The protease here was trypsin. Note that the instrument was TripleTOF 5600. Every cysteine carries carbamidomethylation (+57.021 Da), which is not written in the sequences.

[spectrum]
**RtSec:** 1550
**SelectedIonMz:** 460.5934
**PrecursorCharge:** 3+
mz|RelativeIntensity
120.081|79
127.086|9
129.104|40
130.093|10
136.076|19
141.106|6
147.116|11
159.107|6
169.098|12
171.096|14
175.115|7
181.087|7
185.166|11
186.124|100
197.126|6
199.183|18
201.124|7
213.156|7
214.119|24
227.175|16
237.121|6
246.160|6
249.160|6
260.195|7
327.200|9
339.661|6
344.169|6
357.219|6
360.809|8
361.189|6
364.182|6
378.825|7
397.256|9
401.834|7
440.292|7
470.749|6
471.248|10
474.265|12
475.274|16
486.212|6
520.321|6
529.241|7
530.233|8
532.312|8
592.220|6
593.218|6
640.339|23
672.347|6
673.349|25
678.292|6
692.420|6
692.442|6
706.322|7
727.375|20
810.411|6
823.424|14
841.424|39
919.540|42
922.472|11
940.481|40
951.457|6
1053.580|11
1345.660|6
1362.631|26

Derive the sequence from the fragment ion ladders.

The precursor ion at m/z 460.5934 carries charge 3+, so its neutral mass is 1378.758 Da.

From a start of water plus a proton (19.018), the y ions read from the C-terminal end:
y1 147.116: +128.098 = K
y2 260.195: +113.079 = L/I
y3 397.256: +137.061 = H
y? 640.339: +243.083 = perhaps D + Q, or E + N, or G + W (order unknown)
y? 727.375: +87.036 = S
y? 841.424: +114.049 = N
y? 940.481: +99.057 = V
y? 1053.580: +113.099 = L/I
Difference between MH+ and the last y ion: 326.19 = a stretch that the mass alone does not identify

The b ions, taken from the N-terminus, build up from a proton (1.007):
b2 214.119: +213.112 = perhaps G + R, or N + V (order unknown)
b3 327.200: +113.081 = L/I
b4 440.292: +113.092 = L/I

That gives <213.112>LLVNS<243.083>HLK; these steps do not settle the rest. Each L may be isoleucine.

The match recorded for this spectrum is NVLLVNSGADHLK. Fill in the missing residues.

- NV: calculated 213.111, observed 213.112
- GAD: calculated 243.086, observed 243.083
Total: 1378.757 Da calculated, 1378.758 Da from the precursor.

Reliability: confident
Fragment ions:
129.104,y1-H2O+
147.116,y1+
186.124,a2+
214.119,b2+
260.195,y2+
327.200,b3+
397.256,y3+
440.292,b4+
470.749,y9++
640.339,y6+
727.375,y7+
841.424,y8+
922.472,y9-H2O+
940.481,y9+
1053.580,y10+